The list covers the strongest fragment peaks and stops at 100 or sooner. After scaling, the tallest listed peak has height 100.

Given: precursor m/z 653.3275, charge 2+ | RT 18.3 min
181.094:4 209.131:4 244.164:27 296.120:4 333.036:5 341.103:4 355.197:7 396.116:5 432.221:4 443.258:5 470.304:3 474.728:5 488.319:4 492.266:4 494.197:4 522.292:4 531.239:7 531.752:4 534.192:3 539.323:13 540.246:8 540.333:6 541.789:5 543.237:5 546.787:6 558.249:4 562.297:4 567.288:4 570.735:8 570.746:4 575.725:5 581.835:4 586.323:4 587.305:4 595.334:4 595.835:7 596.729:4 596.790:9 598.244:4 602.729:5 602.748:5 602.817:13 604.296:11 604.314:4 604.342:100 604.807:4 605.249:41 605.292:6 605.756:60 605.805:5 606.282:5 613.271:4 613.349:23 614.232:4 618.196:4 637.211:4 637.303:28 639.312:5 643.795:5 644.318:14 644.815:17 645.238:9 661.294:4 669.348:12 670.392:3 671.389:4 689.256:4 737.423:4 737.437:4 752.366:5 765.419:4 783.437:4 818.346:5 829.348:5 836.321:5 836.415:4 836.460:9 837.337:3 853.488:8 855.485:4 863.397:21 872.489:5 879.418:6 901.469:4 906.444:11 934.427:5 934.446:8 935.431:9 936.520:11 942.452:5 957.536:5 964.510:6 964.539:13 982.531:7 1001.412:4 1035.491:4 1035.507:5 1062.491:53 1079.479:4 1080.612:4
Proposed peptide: LLSRS(ph)PEAQPK
Confidence in the match: 0.98
PTMs: phosphorylation on S5
Molecular formula: C53H93N16O20P
Calculated monoisotopic mass: 1304.6490 Da
Matched intensity: 43%
Backbone bonds with an ion: 7 of 10
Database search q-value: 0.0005
Source protein: Double-stranded RNA-specific adenosine deaminase (ADAR, P55265)
Protein's organism: Homo sapiens
Observed mass: 1304.640 Da
Specificity: one end was not made by the enzyme
Order not shown by the fragments: S3-R4, P6-E7, P10-K11
Fragment annotation:
y2 244.164
y3-17 355.197
y4 443.258
b4 470.304
y9-18^2 531.239
b9^2 531.752
b5-98 539.323
y9^2 540.246
y10^2 596.790
prec-98^2 604.342
b5 637.303
prec-18^2 644.318
prec-17^2 644.815
y6 669.348
b7-98 765.419
y7-18 818.346
b8-98 836.460
b7 863.397
a8 906.444
b8 934.446
b9-98 964.510
b9 1062.491
y9 1079.479

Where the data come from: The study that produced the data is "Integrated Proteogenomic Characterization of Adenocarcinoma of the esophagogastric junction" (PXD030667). The specimen is from Homo sapiens. The sample was digested using trypsin. These spectra were measured on autoflex.